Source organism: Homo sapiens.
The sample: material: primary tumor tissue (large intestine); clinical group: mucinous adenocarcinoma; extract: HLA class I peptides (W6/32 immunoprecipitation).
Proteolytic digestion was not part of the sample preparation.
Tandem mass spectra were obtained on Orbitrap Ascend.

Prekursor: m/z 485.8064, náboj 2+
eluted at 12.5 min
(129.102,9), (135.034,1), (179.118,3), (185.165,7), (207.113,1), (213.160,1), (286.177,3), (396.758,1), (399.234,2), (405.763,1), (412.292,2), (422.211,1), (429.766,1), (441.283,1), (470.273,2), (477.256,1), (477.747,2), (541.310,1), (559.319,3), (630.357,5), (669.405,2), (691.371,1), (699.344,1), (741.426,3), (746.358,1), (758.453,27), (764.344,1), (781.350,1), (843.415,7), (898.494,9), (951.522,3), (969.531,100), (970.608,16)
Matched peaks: 185.165: a2; 213.160: b2; 396.758: b8-H2O 2+; 399.234: int KAAQ; 405.763: b8 2+; 412.292: b4; 441.283: b9 2+; 559.319: y6; 630.357: y7; 741.426: y8-NH3; 758.453: y8; 970.608: precursor
Putative peptide: LVKAAQKAAA
Match confidence: secure, 99%
Modifications: none | Formula: C43H79N13O12 | Calculated mass: 969.5971 Da | Mass error: +1.2 ppm | Intensity explained: 31% | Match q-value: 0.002 | From protein: Talin-1 (TLN1, Q9Y490) | Precursor neutral mass: 969.598 Da | Order not shown by the fragments: L1-V2, A5-A8